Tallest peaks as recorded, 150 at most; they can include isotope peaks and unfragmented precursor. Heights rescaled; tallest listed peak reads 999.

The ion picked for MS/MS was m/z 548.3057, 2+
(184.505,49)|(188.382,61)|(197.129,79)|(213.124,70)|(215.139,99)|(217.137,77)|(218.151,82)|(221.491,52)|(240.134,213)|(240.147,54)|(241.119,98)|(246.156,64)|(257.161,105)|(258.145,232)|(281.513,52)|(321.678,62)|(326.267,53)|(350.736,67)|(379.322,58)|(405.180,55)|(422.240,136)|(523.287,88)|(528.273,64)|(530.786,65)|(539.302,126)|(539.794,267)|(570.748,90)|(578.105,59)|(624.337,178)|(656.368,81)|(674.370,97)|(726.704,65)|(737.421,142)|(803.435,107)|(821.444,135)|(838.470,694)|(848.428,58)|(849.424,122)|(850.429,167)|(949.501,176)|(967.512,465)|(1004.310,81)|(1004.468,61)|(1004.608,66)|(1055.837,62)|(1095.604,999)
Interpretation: KETLTTFQK [0.99]
Elemental formula: C49H82N12O16
Monoisotopic mass: 1094.5972 Da
Intensity explained: 71%
Bond coverage: 8 of 8
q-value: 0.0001
Order not fixed by the main ion series: none
Explained peaks:
197.129  internal-TL-H2O
215.139  internal-TL
240.134  b2-H2O
241.119  b2-NH3
257.161  y2-H2O
258.145  b2
422.240  y3
523.287  y4
539.302  precursor-H2O++
539.794  precursor-NH3++
624.337  y5
656.368  b6-H2O
674.370  b6
737.421  y6
803.435  b7-H2O
821.444  b7
838.470  y7
949.501  b8
967.512  y8
1095.604  precursor

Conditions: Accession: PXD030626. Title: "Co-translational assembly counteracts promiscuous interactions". Sample: Saccharomyces cerevisiae. Experimental condition: material: affinity pull-down eluate. Digestion enzyme: trypsin. Run on Orbitrap Fusion Lumos. Charge deconvolution was applied to those fragments whose charge was readable.